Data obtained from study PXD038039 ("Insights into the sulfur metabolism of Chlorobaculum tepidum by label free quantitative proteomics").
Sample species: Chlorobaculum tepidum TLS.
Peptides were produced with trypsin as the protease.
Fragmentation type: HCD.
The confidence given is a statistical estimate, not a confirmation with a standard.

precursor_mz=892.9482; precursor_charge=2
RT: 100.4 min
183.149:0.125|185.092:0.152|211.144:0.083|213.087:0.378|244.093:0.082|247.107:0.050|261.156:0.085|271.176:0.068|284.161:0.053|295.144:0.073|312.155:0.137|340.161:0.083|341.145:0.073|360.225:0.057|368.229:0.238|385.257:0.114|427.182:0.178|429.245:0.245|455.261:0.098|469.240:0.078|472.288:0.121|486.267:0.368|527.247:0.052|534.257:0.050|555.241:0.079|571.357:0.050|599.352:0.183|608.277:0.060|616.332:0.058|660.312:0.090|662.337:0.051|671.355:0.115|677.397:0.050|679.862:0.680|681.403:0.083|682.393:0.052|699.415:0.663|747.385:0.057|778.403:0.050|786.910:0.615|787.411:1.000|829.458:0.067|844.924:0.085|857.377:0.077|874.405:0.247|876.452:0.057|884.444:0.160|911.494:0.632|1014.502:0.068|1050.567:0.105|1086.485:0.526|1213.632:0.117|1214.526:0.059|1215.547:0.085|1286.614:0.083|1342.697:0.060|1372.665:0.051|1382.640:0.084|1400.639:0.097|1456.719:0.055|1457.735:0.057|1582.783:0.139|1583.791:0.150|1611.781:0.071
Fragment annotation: {"787.41": "y(13)++ isotope", "679.86": "y(11)++", "699.42": "y(6)+", "911.49": "y(8)+", "786.91": "y(13)++", "1086.49": "b(9)+", "213.09": "b(2)+", "874.41": "b(7)+", "368.23": "y(3)-NH3+", "427.18": "b(4)+", "884.44": "p-NH3++", "185.09": "a(2)+", "312.16": "b(3)+", "183.15": "int PI-CO", "472.29": "y(4)+", "1213.63": "y(10)-NH3+", "671.36": "y(11)-NH3++", "385.26": "y(3)+", "1050.57": "y(9)-NH3+", "455.26": "y(4)-NH3+", "1400.64": "b(12)+", "1382.64": "b(12)-H2O+", "211.14": "int PI", "681.40": "y(6)-H2O+", "244.09": "int DQ", "555.24": "b(5)+", "857.38": "b(7)-NH3+", "341.15": "int PDQ", "271.18": "y(2)-NH3+", "1456.72": "y(12)-NH3+", "284.16": "a(3)+", "527.25": "a(5)+", "682.39": "y(6)-NH3+", "778.40": "y(13)-NH3++", "571.36": "y(5)+"}
Suggested sequence: PDVDQYRPDQVSPIR
Posterior probability: 99%
Mods: none
Calculated monoisotopic mass: 1783.8853 Da
Precursor mass error: -1.9 ppm
Share of listed intensity explained: 74%
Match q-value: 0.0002
From protein: Zeta-carotene desaturase (CT1414, Q8KCK1)
Protein positions: 402-416
Species: Chlorobaculum tepidum
Observed mass: 1783.882 Da
Peptide ends: one end was not made by the enzyme